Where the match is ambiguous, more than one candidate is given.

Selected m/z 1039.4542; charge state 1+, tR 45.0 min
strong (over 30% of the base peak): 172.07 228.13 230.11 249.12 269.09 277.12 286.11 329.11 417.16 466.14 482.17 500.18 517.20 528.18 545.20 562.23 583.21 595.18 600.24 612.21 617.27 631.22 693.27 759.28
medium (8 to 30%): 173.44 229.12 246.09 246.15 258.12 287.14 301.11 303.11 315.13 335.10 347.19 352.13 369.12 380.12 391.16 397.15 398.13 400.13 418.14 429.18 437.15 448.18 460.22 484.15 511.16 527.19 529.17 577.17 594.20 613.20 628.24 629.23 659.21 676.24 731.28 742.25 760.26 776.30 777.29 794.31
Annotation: y2-H2O 228.13, y2 246.15, a2 249.12, b2 277.12, int NGN 286.11, int ENG 301.11, int GNM 303.11, y3 347.19, b3 391.16, int NGNM 417.16, b4 448.18, y4-H2O 460.22, b5-NH3 545.20, b5 562.23, b6-NH3 676.24, b6 693.27, b7-H2O 776.30, b7-NH3 777.29, b7 794.31
Best hit: FENGNMTQV
P(correct): 0.99
Modified residues: none
Elemental formula: C43H66N12O16S
Matched intensity: 33%
Cleavages seen: 6 of 8
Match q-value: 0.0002
Source protein: Calponin-3 (CNN3, Q15417)
Protein's organism: Homo sapiens
Neutral mass: 1038.447 Da
Order taken from the database: F1-E2, Q8-V9

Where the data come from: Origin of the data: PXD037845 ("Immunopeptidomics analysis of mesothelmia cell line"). This one is from Homo sapiens. Take into account that no protease digestion was applied to these peptides. Spectra from Orbitrap Fusion.